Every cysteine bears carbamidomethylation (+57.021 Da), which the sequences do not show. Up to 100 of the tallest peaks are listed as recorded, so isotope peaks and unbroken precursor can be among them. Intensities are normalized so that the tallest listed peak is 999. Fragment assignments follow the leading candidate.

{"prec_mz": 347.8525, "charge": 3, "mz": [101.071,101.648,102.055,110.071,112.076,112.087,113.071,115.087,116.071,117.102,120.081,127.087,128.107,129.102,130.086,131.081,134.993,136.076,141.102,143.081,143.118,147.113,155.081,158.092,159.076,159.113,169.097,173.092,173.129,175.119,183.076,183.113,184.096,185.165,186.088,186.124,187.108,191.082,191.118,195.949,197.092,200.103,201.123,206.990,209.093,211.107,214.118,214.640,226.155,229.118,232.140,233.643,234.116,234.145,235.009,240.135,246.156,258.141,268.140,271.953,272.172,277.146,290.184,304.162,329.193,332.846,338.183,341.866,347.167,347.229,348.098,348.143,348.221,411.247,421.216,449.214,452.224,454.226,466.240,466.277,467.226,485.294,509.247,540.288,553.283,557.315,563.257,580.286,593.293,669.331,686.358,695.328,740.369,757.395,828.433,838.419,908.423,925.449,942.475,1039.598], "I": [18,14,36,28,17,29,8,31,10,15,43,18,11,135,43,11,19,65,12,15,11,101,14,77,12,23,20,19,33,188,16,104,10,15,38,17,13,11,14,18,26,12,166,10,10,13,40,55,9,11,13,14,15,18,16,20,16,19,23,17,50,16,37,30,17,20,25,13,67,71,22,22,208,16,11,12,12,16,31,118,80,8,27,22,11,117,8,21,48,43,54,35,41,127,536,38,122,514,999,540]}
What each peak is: [(175.119, "y1 +R"), (272.172, "y2 +P"), (214.640, "y3²⁺ +R"), (557.315, "y4 +E"), (686.358, "y5 +E"), (757.395, "y6 +A"), (828.433, "y7 +A"), (942.475, "y8 +N"), (214.118, "b2 +VN"), (158.092, "y1-NH3"), (411.247, "y3-NH3"), (540.288, "y4-NH3"), (669.331, "y5-NH3"), (740.369, "y6-NH3"), (925.449, "y8-NH3"), (197.092, "b2-NH3"), (338.183, "b4-H2O"), (467.226, "b5-H2O"), (186.124, "a2"), (115.087, "AA-CO internal"), (143.081, "AA internal"), (186.088, "NA internal"), (102.055, "E immonium"), (112.087, "R-NH3 immonium")]
Candidate sequences:
* VNAAEERPR - secure, 99%
PTMs: none | Error: -0.6 ppm | Share of listed intensity explained: 52% | Bonds covered: 8 of 8 | Neutral mass: 1040.536 Da

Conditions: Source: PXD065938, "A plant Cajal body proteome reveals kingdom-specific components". Source species: Nicotiana benthamiana. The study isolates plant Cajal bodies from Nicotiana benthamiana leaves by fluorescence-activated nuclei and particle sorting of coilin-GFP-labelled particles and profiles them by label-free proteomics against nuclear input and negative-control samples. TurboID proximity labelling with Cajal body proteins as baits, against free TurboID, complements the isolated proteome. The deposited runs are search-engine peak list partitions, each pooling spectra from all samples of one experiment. Conditions of this sample: material: leaf nuclear fractions and isolated Cajal bodies; extract: fluorescence-activated sorted nuclei and particles, crosslink reversed; method: label-free, Orbitrap Exploris 480, top20 HCD; pooled peak list. The peptides result from digestion with trypsin. Fragments with a clear isotope pattern were recalculated as singly charged ions.